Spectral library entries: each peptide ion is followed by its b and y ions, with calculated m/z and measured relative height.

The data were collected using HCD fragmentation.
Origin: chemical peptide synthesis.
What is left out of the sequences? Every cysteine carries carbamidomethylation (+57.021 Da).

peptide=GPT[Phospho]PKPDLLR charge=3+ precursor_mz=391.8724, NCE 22
mz 419.761 rel 100 assignment y7^2
mz 613.367 rel 70 assignment y5
mz 307.187 rel 35 assignment y5^2
mz 336.096 rel 32 assignment b3
mz 401.287 rel 17 assignment y3
mz 155.081 rel 16 assignment b2
mz 288.203 rel 16 assignment y2
mz 510.268 rel 15 assignment y8^2
mz 516.314 rel 12 assignment y4
mz 387.165 rel 9 assignment b7^2
mz 281.125 rel 8 assignment b5^2
mz 175.119 rel 7 assignment y1
mz 371.235 rel 7 assignment y6^2
mz 561.243 rel 6 assignment b5
mz 329.652 rel 4 assignment b6^2
mz 773.323 rel 4 assignment b7
mz 838.515 rel 3 assignment y7

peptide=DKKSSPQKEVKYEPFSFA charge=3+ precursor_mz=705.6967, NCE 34
mz 237.123 rel 100 assignment y2
mz 244.129 rel 30 assignment b2
mz 774.407 rel 23 assignment b13^2
mz 546.288 rel 20 assignment b5
mz 939.983 rel 15 assignment b16^2
mz 372.224 rel 14 assignment b3
mz 459.256 rel 14 assignment b4
mz 568.277 rel 13 assignment y5
mz 324.155 rel 11 assignment y3
mz 564.306 rel 11 assignment b10^2
mz 514.772 rel 10 assignment b9^2
mz 896.467 rel 10 assignment b15^2
mz 771.400 rel 9 assignment b7
mz 628.354 rel 7 assignment b11^2
mz 709.886 rel 7 assignment b12^2
mz 450.251 rel 6 assignment b8^2
mz 899.495 rel 6 assignment b8
mz 1127.605 rel 6 assignment b10
mz 785.401 rel 4 assignment y13^2
mz 822.933 rel 4 assignment b14^2
mz 1028.537 rel 4 assignment b9
mz 1255.700 rel 3 assignment b11
mz 386.203 rel 2 assignment b7^2
mz 471.224 rel 2 assignment y4
mz 936.481 rel 2 assignment y16^2
mz 1087.546 rel 2 assignment y9
mz 544.277 rel 1 assignment y9^2

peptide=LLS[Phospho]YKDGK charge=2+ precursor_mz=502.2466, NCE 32
mz 204.134 rel 100 assignment y2
mz 777.318 rel 32 assignment y6
mz 610.320 rel 30 assignment y5
mz 227.175 rel 26 assignment b2
mz 319.161 rel 21 assignment y3
mz 147.113 rel 19 assignment y1
mz 447.256 rel 19 assignment y4
mz 800.359 rel 7 assignment b6
mz 389.163 rel 6 assignment y6^2
mz 394.174 rel 6 assignment b3
mz 445.705 rel 3 assignment y7^2
mz 890.402 rel 3 assignment y7

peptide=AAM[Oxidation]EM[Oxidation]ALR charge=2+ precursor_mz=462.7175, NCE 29
mz 635.318 rel 100 assignment y5
mz 391.680 rel 58 assignment y6^2
mz 782.354 rel 47 assignment y6
mz 143.081 rel 42 assignment b2
mz 175.119 rel 39 assignment y1
mz 506.276 rel 37 assignment y4
mz 359.240 rel 34 assignment y3
mz 427.199 rel 27 assignment y7^2
mz 288.203 rel 15 assignment y2
mz 290.117 rel 12 assignment b3
mz 853.391 rel 6 assignment y7
mz 318.163 rel 5 assignment y5^2
mz 419.159 rel 2 assignment b4
mz 566.195 rel 2 assignment b5
mz 637.232 rel 2 assignment b6